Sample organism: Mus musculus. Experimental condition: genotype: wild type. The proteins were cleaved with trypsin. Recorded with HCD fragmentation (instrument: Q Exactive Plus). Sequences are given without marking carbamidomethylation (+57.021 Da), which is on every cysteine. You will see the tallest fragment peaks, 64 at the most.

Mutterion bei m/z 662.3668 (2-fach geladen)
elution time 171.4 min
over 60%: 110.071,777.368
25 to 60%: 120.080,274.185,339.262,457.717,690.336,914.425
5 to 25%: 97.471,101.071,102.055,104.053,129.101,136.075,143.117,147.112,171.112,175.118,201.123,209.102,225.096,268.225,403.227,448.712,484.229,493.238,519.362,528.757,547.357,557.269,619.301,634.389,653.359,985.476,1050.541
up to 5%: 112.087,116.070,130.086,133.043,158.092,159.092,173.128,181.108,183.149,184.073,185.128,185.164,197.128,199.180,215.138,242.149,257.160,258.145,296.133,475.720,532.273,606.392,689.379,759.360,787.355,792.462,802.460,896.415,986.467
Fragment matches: 175.118 = y1 +R; 274.185 = y2 +V; 403.227 = y3 +E; 532.273 = y4 +E; 619.301 = y5 +S; 690.336 = y6 +A; 777.368 = y7 +S; 914.425 = y8 +H; 457.717 = y8++; 985.476 = y9 +A; 493.238 = y9++; 528.757 = y10++ +A; 268.225 = b1 +[Myristoyl]-G; 339.262 = b2 +A; 547.357 = b4 +AH; 634.389 = b5 +S; 792.462 = b7 +AS; 1050.541 = b9 +EE; 158.092 = y1-NH3; 257.160 = y2-NH3; 759.360 = y7-H2O; 896.415 = y8-H2O; 448.712 = y8-H2O++; 484.229 = y9-H2O++; 519.362 = a4; 606.392 = a5; 653.359 = precursor-H2O++; 181.108 = internal AH-CO; 209.102 = internal AH; 225.096 = internal HS; 296.133 = internal AHS; 102.055 = immonium E; 110.071 = immonium H; 112.087 = immonium R-NH3
Candidates, best first:
  [Myristoyl]-GAAHSASEEVR (confidence 90%)
Modified residues: myristoylation on the N-terminus
Chemical formula: C58H98N16O19
Cleavages seen: 10 of 10
Source protein: Calcineurin B homologous protein 3 (Tesc, Q9JKL5)
Location: 2-12
Observed mass: 1322.719 Da
Stretches of unproven order: none